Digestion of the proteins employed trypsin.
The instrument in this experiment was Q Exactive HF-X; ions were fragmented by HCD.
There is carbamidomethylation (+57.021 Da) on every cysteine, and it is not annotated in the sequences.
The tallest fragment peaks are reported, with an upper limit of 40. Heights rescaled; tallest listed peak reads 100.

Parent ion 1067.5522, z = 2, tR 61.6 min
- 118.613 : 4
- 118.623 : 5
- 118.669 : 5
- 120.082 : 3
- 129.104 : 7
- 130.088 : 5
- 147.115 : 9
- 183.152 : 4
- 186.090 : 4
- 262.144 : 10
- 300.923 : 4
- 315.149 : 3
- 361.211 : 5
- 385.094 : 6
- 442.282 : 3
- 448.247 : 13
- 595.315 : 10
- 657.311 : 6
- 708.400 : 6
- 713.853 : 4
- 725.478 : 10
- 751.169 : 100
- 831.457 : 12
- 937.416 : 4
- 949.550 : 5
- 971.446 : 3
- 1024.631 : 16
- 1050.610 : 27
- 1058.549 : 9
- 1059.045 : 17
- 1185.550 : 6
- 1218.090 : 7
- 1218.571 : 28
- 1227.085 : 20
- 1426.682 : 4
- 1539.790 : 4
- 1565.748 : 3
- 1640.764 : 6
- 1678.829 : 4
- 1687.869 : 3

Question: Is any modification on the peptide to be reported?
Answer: No, nothing to report.

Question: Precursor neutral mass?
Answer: Neutral mass = 2 × (m/z − 1.00728) = 2133.090 Da.

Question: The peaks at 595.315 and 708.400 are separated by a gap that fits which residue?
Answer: Between the peaks lies a gap of 113.085, matching leucine or isoleucine (L/I), for which the residue mass is 113.084.

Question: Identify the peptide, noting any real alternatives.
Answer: EEVDLRNDVDQLLFSVDK
Confidence: firm, 99%

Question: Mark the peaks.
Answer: F immonium 120.08; y1-H2O+ 129.10; y1-NH3+ 130.09; y1+ 147.12; y2+ 262.14; y3+ 361.21; y4+ 448.25; y5+ 595.32; b11++ 657.31; y6+ 708.40; b12++ 713.85; y14++ 831.46; y8+ 949.55; b8+ 971.45; precursor-H2O++ 1058.55; precursor-NH3++ 1059.05; b10+ 1185.55; b13+ 1539.79

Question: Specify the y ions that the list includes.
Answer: y1, y2, y3, y4, y5, y6, y8 and y14.

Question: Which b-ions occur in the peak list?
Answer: b8, b10, b11, b12 and b13.

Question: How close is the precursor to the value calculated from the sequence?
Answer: Calculation gives m/z 1067.5368, hence an error of +14.5 ppm.